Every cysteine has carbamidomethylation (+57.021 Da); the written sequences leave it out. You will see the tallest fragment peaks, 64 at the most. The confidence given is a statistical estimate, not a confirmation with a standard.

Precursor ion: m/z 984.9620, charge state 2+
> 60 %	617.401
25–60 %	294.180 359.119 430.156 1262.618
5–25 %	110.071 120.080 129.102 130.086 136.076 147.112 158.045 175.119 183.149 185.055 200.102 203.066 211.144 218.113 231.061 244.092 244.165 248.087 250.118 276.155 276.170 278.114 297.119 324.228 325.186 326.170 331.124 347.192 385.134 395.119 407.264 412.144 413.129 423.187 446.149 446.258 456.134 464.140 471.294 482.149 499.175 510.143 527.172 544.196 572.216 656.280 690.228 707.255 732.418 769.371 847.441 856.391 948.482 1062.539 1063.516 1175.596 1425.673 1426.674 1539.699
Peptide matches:
1) N[+0.9840]DQANYSLNTDDPLIFK (0.95)
Calculated monoisotopic mass: 1967.9113 Da | Share of listed intensity explained: 64% | Bond coverage: 10 of 16 | Species: Homo sapiens | Precursor neutral mass: 1967.909 Da | Stretches of unproven order: N1-D2, S7-L8, N9-D12, P13-L14
Labelled peaks: 120.080 (imm. F) | 129.102 (y1-H2O) | 130.086 (y1-NH3) | 136.076 (imm. Y) | 147.112 (y1) | 183.149 (internal PL-CO) | 200.102 (internal QA) | 203.066 (a2) | 211.144 (internal PL) | 231.061 (b2) | 244.092 (internal DQ) | 250.118 (internal NY-CO) | 276.170 (y2-H2O) | 278.114 (internal NY) | 294.180 (y2) | 324.228 (internal PLI) | 326.170 (internal DPL) | 331.124 (a3) | 359.119 (b3) | 407.264 (y3) | 412.144 (b4-H2O) | 413.129 (b4-NH3) | 430.156 (b4) | 446.149 (internal NTDD) | 471.294 (internal PLIF) | 527.172 (b5-NH3) | 544.196 (b5) | 617.401 (y5) | 690.228 (b6-NH3) | 707.255 (b6) | 1062.539 (y9)

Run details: This sample is of Homo sapiens origin. Conditions of this sample: clinical group: histologically normal; time: adult; material: CD8+ T cells; extract: basic reversed-phase peptide fractionation; method: basic reversed-phase fractionation, LTQ Orbitrap Elite; fraction: 07. Digestion was done with trypsin. Peptide fragmentation: HCD.